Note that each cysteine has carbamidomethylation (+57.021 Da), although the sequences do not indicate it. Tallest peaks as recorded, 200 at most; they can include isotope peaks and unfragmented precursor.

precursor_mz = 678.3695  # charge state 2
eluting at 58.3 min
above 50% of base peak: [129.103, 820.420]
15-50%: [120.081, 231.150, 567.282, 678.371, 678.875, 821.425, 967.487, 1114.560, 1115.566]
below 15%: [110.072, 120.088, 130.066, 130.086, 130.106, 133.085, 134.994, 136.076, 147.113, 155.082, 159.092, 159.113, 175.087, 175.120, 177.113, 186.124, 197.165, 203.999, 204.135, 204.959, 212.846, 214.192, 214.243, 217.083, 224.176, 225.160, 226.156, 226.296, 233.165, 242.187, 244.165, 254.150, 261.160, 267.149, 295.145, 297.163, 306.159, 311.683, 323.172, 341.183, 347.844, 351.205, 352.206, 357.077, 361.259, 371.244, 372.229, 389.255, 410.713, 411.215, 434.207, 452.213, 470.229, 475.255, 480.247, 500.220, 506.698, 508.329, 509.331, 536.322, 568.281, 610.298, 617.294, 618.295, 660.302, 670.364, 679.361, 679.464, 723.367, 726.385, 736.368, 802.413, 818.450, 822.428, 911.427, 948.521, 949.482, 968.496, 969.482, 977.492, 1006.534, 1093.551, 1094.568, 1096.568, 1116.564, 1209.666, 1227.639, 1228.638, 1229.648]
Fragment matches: 120.08 (immonium F), 129.10 (y1-H2O), 130.09 (y1-NH3), 130.11 (y1-H2O isotope), 147.11 (y1), 155.08 (internal PG), 186.12 (y2-H2O), 204.14 (y2), 214.19 (a2), 217.08 (internal SE), 224.18 (b2-H2O), 225.16 (b2-NH3), 233.17 (internal IF-CO), 242.19 (b2), 254.15 (internal PGV), 261.16 (internal IF), 267.15 (internal FF-CO), 295.15 (internal FF), 341.18 (internal PGVS), 351.21 (y3), 352.21 (y3 isotope), 361.26 (a3), 371.24 (b3-H2O), 372.23 (b3-NH3), 389.26 (b3), 410.71 (y8²⁺), 411.22 (y8²⁺ isotope), 470.23 (internal PGVSE), 480.25 (y4), 508.33 (a4), 509.33 (a4 isotope), 536.32 (b4), 567.28 (y5), 568.28 (y5 isotope), 617.29 (internal PGVSEF), 618.30 (internal PGVSEF isotope), 678.37 (precursor²⁺), 678.88 (precursor²⁺ isotope), 723.37 (y7), 802.41 (y8-H2O), 820.42 (y8), 821.43 (y8 isotope), 822.43 (y8 2nd isotope), 949.48 (y9-H2O), 967.49 (y9), 968.50 (y9 isotope), 1114.56 (y10), 1115.57 (y10 isotope), 1116.56 (y10 2nd isotope), 1227.64 (y11), 1228.64 (y11 isotope), 1229.65 (y11 2nd isotope)
Candidate peptides:
* KIFFPGVSEFGK - 0.99
PTMs: none
Elemental formula: C67H98N14O16
Precursor mass error: -3.0 ppm
Bonds covered: 10 of 11
Protein's organism: Homo sapiens
Residues whose order the peaks leave open: G6-V7

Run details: Organism of origin: Homo sapiens. Spectra were acquired by HCD fragmentation.